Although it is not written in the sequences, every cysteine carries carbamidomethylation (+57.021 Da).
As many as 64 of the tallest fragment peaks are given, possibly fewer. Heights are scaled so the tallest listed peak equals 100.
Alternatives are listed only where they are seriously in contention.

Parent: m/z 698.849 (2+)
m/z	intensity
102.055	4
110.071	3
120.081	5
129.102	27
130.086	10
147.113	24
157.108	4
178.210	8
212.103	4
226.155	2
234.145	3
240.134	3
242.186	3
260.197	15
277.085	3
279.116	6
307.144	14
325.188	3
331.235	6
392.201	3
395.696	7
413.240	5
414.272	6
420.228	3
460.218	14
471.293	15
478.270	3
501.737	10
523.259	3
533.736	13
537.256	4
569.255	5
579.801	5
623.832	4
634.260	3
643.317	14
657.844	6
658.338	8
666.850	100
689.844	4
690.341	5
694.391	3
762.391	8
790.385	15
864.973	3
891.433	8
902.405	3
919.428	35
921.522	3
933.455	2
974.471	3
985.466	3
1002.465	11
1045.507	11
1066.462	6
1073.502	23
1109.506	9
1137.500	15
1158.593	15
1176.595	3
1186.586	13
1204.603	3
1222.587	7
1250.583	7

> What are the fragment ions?
147.113 → y1
260.197 → y2
331.235 → y3
478.270 → y4
643.317 → b6
790.385 → b7
395.696 → b7^2
919.428 → b8
460.218 → b8^2
1066.462 → b9
533.736 → b9^2
1137.500 → b10
569.255 → b10^2
1250.583 → b11
129.102 → y1-H2O
130.086 → y1-NH3
242.186 → y2-H2O
414.272 → y4-CH4SO
1176.595 → y11-CH4SO
1222.587 → y11-H2O
902.405 → b8-NH3
1002.465 → b9-CH4SO
1073.502 → b10-CH4SO
1186.586 → b11-CH4SO
762.391 → a7
891.433 → a8
1109.506 → a10
666.850 → p-CH4SO^2
689.844 → p-H2O^2
690.341 → p-NH3^2
102.055 → imm(E)
120.081 → imm(F)

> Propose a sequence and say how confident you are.
RPSSTNFEM(ox)ALK
Posterior probability: 99%

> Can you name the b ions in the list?
b6, b7, b8, b9, b10 and b11.

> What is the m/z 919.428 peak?
m/z 919.428 is assigned as b8, that is, the first 8 residues (RPSSTNFE), charge 1+.

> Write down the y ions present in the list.
y1, y2, y3 and y4.